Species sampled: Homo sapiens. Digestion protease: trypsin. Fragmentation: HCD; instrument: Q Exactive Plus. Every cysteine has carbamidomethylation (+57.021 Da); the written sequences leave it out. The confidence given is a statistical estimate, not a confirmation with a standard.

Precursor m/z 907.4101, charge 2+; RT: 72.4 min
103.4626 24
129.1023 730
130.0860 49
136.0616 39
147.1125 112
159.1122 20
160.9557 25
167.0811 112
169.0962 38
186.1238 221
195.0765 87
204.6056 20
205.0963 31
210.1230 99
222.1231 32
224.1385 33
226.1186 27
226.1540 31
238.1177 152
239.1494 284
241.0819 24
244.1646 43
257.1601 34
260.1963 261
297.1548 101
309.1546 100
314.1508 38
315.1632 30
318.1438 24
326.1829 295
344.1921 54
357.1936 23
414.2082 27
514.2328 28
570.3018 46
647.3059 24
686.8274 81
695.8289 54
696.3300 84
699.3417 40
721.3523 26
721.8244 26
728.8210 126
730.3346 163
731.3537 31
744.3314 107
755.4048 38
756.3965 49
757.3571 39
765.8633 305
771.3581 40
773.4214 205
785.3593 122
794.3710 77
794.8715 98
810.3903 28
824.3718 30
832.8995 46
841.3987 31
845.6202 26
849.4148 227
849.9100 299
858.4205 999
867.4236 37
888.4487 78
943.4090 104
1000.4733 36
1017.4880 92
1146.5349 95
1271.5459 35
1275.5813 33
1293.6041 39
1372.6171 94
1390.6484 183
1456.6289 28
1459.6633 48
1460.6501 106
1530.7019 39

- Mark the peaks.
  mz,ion
147.1125,y1 +K
260.1963,y2 +L
773.4214,y6
888.4487,y7 +D
1017.4880,y8 +E
1146.5349,y9 +E
1293.6041,y10 +F
647.3059,y10(2+)
1390.6484,y11 +P
695.8289,y11(2+)
186.1238,b2 +GK
257.1601,b3 +A
129.1023,y1-H2O
130.0860,y1-NH3
755.4048,y6-H2O
756.3965,y6-NH3
1000.4733,y8-NH3
1275.5813,y10-H2O
686.8274,y11-H2O(2+)
1459.6633,y12-H3PO4
730.3346,y12-H3PO4(2+)
1530.7019,y13-H3PO4
765.8633,y13-H3PO4(2+)
169.0962,b2-NH3
239.1494,b3-H2O
326.1829,b4-H3PO4
570.3018,b6-H3PO4
699.3417,b7-H3PO4
943.4090,b9-H3PO4
1456.6289,b13-H3PO4
728.8210,b13-H3PO4(2+)
785.3593,b14-H3PO4(2+)
858.4205,p-H3PO4(2+)
514.2328,int(DQNR)
696.3300,y11(2+) isotope

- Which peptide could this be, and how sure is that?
  #1 GKAS(ph)PFEEDQNRDLK - 99%